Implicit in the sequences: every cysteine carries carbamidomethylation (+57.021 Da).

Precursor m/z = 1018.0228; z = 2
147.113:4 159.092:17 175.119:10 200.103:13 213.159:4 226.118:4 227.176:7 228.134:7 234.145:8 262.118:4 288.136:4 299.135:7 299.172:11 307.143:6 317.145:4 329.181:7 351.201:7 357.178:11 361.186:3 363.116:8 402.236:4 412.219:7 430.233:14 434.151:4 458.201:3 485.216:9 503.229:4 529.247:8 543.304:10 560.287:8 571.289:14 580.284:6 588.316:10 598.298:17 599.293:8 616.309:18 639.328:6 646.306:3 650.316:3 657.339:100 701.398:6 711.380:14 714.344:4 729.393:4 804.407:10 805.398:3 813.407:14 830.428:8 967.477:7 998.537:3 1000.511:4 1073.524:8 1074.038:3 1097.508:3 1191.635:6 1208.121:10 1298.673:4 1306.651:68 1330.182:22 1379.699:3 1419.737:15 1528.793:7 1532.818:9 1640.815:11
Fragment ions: 147.113 = y1+ | 307.143 = y2+ | 560.287 = y5+ | 657.339 = y6+ | 804.407 = y7+ | 967.477 = y8+ | 1306.651 = y11+ | 1419.737 = y12+ | 1532.818 = y13+ | 288.136 = b2+ | 503.229 = b5+ | 616.309 = b6+ | 729.393 = b7+ | 485.216 = b5-H2O+ | 598.298 = b6-H2O+ | 711.380 = b7-H2O+ | 588.316 = a6+ | 701.398 = a7+ | 227.176 = internal II | 317.145 = internal TGSA | 329.181 = internal GSAI | 351.201 = internal PPGV | 650.316 = internal PLEYF | 159.092 = imm W
Matches:
1) WTGSAIIPLEYFPPGVCK	0.99
Mods: only the fixed ones | Calculated mass: 2034.0285 Da | Precursor mass error: +1.3 ppm | Bond coverage: 10 of 17 | Taxon: Nematostella vectensis | Residues the ladder does not order: W1-T2, G3-A5, P8-E10, P14-V16

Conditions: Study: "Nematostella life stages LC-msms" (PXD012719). Organism(s): Nematostella vectensis. The digesting enzyme was trypsin. Peptides were fragmented with HCD and the spectra were recorded on Q Exactive.